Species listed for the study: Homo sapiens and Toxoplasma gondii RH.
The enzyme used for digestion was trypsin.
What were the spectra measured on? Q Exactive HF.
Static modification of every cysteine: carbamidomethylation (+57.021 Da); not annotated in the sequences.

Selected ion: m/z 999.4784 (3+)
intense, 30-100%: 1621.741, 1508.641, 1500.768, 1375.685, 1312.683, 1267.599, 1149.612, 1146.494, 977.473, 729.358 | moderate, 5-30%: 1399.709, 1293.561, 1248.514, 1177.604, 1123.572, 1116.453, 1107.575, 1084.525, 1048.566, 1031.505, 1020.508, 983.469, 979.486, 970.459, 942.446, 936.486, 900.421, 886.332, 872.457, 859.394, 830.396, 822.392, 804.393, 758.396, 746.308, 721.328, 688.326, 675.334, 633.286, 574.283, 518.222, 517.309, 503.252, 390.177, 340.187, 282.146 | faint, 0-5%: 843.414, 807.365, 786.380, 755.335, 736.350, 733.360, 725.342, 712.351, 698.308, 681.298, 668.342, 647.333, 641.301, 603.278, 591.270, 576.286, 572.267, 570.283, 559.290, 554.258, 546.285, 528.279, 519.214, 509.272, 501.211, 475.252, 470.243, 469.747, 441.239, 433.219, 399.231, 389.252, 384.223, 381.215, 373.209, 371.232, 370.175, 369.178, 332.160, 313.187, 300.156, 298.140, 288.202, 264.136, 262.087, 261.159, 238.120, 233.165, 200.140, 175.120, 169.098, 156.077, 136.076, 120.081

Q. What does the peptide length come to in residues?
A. The peptide has 26 residues.

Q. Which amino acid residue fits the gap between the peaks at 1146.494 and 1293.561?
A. Gap of 147.067 observed, consistent with residue mass 147.068 for phenylalanine (F).

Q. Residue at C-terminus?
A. H = histidine.

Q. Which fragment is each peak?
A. Imm-F = 120.081; Imm-Y = 136.076; y1 = 156.077; a2 = 233.165; b2 = 261.159; int. PTT-H2O = 282.146; int. PTT = 300.156; int. PIE = 340.187; y3 = 390.177; y4-H2O = 501.211; int. PIEY = 503.252; y4 = 519.214; int. PIEYA = 574.283; y6 = 729.358; b13-NH3++ = 746.308; y7 = 830.396; y15-H2O++ = 843.414; b8 = 900.421; y8 = 977.473; y17++ = 983.469; b10 = 1146.494; y10 = 1177.604; y22-NH3++ = 1267.599; b11 = 1293.561; y12 = 1375.685; b13 = 1508.641; b14 = 1621.741

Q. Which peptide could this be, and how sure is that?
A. LFANSTEHMDFTNIPTTVFTPIEYAH
Probability: 99%
Also possible: nothing close

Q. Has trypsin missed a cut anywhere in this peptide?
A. There are none.

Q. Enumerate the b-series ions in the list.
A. b2, b8, b10, b11, b13 and b14.

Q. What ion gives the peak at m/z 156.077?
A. m/z 156.077 is due to y1, that is, the last residue (H), charge 1+.

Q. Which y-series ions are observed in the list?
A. y1, y3, y4, y6, y7, y8, y10, y12 and y17.